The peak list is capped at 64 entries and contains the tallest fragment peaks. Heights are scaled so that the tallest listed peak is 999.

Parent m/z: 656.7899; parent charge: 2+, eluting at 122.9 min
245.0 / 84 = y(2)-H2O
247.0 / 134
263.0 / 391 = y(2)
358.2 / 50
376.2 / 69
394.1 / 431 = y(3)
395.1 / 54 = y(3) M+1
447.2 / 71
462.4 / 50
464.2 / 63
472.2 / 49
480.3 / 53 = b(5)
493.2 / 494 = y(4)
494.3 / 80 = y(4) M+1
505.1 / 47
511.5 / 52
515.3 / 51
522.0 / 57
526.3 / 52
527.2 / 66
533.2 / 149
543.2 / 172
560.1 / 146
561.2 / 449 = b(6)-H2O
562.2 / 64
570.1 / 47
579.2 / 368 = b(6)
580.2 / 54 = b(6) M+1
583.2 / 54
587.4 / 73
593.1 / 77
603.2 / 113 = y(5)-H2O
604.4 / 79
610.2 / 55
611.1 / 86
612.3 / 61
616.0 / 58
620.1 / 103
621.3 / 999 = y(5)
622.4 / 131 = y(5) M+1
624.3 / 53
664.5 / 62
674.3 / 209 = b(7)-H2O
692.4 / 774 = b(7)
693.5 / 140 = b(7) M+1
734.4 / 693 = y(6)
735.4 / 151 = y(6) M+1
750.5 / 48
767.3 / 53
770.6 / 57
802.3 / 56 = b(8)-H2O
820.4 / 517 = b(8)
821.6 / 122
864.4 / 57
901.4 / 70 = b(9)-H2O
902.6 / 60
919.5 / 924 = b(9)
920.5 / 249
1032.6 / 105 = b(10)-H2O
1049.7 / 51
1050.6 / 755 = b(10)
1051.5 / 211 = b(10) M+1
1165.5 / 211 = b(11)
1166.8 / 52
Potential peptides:
1. N[+0.9840]GGYSVIQVMDE - 0.98
Mods: deamidation on N1 | Elemental formula: C55H85N13O22S | Bonds covered: 7 of 11 | Protein: Fatty acid synthase subunit beta (fas1, Q9UUG0) | Position in protein: 1543-1554 | Species: Schizosaccharomyces pombe | Order not shown by the fragments: N1-S5

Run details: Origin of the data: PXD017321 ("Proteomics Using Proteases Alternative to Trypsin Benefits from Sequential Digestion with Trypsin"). The sample under study is from Schizosaccharomyces pombe OY26. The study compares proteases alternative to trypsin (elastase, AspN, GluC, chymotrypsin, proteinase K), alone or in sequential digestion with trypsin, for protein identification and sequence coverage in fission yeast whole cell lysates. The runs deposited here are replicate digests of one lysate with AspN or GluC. Recorded for this sample: strain: oy26; material: whole cell lysate; extract: in-gel digest with GluC. Cleaved with Glu-C. Run on LTQ Orbitrap Elite, fragmented with CID. Fragment tolerance: 0.5 m/z.